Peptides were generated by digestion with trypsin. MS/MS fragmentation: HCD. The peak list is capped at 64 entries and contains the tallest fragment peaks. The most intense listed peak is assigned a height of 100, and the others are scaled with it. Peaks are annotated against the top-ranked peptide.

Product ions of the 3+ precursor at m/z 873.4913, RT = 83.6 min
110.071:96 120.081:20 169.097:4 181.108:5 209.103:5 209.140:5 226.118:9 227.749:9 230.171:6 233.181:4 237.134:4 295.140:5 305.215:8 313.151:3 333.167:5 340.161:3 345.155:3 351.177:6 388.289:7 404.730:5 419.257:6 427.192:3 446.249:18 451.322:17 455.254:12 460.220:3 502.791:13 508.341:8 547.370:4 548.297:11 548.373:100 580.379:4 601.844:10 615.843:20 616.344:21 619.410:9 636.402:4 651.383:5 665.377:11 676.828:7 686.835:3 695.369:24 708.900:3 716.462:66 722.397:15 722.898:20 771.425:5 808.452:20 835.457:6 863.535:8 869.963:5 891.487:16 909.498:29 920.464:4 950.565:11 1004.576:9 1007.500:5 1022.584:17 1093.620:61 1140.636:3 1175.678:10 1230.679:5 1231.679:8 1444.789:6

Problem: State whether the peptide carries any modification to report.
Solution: Yes, the peptide carries a TMTpro tag on the N-terminus and a TMTpro tag on K18.

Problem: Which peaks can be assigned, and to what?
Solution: {"H immonium": 110.071, "F immonium": 120.081, "int(PA)": 169.097, "int(AH-28)": 181.108, "int(AH)": 209.103, "int(HV-28)": 209.140, "int(PQ)": 226.118, "int(HV)": 237.134, "int(PQS-18)": 295.140, "tag ion": 305.215, "int(PQS)": 313.151, "int(NPQ)": 340.161, "int(HVN)": 351.177, "b1": 419.257, "int(NPQS)": 427.192, "y1": 451.322, "int(PQSF)": 460.220, "b2": 548.297, "y2": 548.373, "b8^2+": 615.843, "b8^2+ isotope": 616.344, "y3": 619.410, "b9^2+": 665.377, "b3": 695.369, "y4": 716.462, "b10^2+": 722.397, "b10^2+ isotope": 722.898, "b4": 808.452, "y5": 863.535, "b13-17^2+": 869.963, "b5-18": 891.487, "b5": 909.498, "y6": 950.565, "b6-18": 1004.576, "b6": 1022.584, "b7": 1093.620, "y8": 1175.678, "b8": 1230.679, "b8 isotope": 1231.679}

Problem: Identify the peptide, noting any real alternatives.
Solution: [TMTpro]-NEFITLAHVNPQSFPAPK[TMTpro]
P(correct): 0.99